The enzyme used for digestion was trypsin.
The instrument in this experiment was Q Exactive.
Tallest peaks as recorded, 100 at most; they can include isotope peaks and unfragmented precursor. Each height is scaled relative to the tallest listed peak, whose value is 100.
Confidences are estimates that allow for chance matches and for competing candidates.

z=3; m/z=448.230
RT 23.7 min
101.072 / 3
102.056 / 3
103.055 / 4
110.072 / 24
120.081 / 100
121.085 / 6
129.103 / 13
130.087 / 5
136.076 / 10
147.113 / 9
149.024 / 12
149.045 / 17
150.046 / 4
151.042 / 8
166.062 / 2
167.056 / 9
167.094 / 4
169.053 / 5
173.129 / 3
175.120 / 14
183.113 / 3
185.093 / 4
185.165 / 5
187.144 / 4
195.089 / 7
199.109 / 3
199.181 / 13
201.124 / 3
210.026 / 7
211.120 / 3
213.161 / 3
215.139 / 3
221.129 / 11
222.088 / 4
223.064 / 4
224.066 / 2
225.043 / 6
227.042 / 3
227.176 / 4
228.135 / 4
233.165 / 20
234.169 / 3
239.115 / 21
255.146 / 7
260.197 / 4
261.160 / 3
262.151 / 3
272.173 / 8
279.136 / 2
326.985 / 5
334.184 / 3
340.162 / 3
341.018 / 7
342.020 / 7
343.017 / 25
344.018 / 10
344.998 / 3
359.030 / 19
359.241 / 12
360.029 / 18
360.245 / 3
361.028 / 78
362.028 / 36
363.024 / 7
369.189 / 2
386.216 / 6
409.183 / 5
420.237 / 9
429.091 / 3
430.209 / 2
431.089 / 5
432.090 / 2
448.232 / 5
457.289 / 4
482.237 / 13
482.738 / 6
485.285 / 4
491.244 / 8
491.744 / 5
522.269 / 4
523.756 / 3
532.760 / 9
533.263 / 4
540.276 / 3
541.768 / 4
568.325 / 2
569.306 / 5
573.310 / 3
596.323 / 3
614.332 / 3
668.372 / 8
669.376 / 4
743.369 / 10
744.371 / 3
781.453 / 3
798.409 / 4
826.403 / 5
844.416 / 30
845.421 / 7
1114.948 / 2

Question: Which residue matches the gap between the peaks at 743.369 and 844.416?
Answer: The interval measures 101.047 and matches threonine (T), residue mass 101.048.

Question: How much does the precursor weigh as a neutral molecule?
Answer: Take the m/z, subtract 1.00728, multiply what remains by 3, and you get 1341.668 Da.

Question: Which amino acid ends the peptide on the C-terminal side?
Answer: Arginine (R).

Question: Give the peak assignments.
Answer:
  175.120 y1 +R
  272.173 y2 +P
  386.216 y3 +N
  485.285 y4 +V
  614.332 y5 +T[Formyl]
  743.369 y6 +E
  844.416 y7 +T
  491.244 y8^2+ +H
  541.768 y9^2+ +T
  261.160 b2 +FI
  255.146 y2-17
  369.189 y3-17
  596.323 y5-18
  826.403 y7-18
  482.237 y8-18^2+
  532.760 y9-18^2+
  233.165 a2
  448.232 prec^3+
  340.162 THT internal
  102.056 imm(E)
  110.072 imm(H)
  120.081 imm(F)
  121.085 imm(F) 13C
  234.169 a2 13C
  482.738 y8-18^2+ 13C
  491.744 y8^2+ 13C
  533.263 y9-18^2+ 13C
  744.371 y6 13C
  845.421 y7 13C

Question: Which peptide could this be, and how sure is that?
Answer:
- FITHTET[Formyl]VNPR, 85%

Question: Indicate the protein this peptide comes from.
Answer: Eukaryotic translation initiation factor 3 subunit G (TIF35, A0A2H3HAH5, Gibberella zeae), residues 61 to 71.

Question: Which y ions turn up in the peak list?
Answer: y1, y2, y3, y4, y5, y6, y7, y8 and y9.

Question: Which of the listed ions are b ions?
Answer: b2.

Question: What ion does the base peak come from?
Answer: Assignment for m/z 120.081: imm(F), i.e. the immonium ion of phenylalanine.